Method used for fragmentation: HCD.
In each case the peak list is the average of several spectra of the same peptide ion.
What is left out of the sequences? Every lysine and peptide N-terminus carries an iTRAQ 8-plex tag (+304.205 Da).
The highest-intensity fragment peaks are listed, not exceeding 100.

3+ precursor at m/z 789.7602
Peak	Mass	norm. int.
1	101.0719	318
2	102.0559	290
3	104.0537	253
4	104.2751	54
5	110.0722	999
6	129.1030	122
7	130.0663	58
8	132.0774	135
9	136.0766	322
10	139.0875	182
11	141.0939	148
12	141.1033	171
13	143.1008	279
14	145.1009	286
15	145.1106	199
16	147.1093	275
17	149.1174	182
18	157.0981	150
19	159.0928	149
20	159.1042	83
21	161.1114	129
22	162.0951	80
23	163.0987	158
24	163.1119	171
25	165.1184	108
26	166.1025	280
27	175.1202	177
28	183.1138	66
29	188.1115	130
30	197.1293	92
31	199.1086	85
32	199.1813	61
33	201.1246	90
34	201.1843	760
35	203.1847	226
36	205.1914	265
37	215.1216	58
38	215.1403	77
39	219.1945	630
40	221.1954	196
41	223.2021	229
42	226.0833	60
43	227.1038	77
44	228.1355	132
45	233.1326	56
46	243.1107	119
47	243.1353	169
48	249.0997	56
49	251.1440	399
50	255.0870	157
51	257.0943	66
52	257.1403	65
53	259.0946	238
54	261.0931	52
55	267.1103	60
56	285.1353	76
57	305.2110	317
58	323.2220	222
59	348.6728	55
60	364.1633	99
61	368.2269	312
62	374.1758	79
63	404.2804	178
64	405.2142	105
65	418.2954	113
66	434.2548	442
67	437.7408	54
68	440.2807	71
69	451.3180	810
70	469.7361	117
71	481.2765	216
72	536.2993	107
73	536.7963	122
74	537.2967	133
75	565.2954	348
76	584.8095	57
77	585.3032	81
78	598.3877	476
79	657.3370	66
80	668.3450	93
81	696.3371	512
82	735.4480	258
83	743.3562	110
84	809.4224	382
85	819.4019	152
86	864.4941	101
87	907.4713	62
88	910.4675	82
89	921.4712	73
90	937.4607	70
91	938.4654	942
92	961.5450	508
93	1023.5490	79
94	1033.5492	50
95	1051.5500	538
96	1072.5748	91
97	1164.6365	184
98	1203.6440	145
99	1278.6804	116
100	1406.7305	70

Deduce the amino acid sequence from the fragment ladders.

Since the precursor at m/z 789.7602 has charge 3+, its neutral mass is 2366.259 Da.

y ladder from the C-terminus, baseline water + proton = 19.018:
y1 451.3180: +432.3002 = K(+304.21)
y2 598.3877: +147.0697 = F
y3 735.4480: +137.0603 = H
y4 864.4941: +129.0461 = E
y5 961.5450: +97.0509 = P
y7 1203.6440: +242.0990 = a gap, perhaps N + Q
Beyond the last y ion, up to the whole peptide (MH+): 1163.62 = a gap (residues unknown)

b-ion ladder, read starting at the N-terminus, from a single proton (1.007):
b1 434.2548: +433.2475 = E with the terminal +304.21
b2 565.2954: +131.0406 = M
b3 696.3371: +131.0417 = M
b4 809.4224: +113.0853 = L/I
b5 938.4654: +129.0430 = E
b6 1051.5500: +113.0846 = L/I
b7 1164.6365: +113.0865 = L/I
b8 1278.6804: +114.0439 = N
b9 1406.7305: +128.0501 = Q

The peptide EMMLELINQPEHFK is the match, with a theoretical mass of 2366.259 Da. The steps do not tell L from I, so the letters chosen there are not shown by the ladders.

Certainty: 99%
Matched peaks:
- H immonium, 110.0722
- b5, 938.4654
- y1, 451.3180
- b6, 1051.5500
- b3, 696.3371
- y5, 961.5450
- y2, 598.3877
- b1, 434.2548
- b4, 809.4224
- b2, 565.2954
- Q immonium, 101.0719
- intact tag, 305.2110
- y3^2, 368.2269
- E immonium, 102.0559
- y3, 735.4480
- M immonium, 104.0537
- y5^2, 481.2765
- b7, 1164.6365
- int(LE), 243.1353
- y7, 1203.6440
- a2, 537.2967
- int(IN), 228.1355
- y6-17^2, 536.7963
- int(NQ), 243.1107
- b8, 1278.6804
- y6-18^2, 536.2993
- y4, 864.4941
- int(PEH), 364.1633
- a3, 668.3450
- y6-17, 1072.5748
- int(PE-28), 199.1086
- a5, 910.4675
- a6, 1023.5490
- int(MLE), 374.1758
- int(LE-28), 215.1403
- int(PE), 227.1038
- int(HF), 285.1353
- b9, 1406.7305
- int(HF-28), 257.1403
- int(EH), 267.1103
- int(EH-18), 249.0997
- b6-18, 1033.5492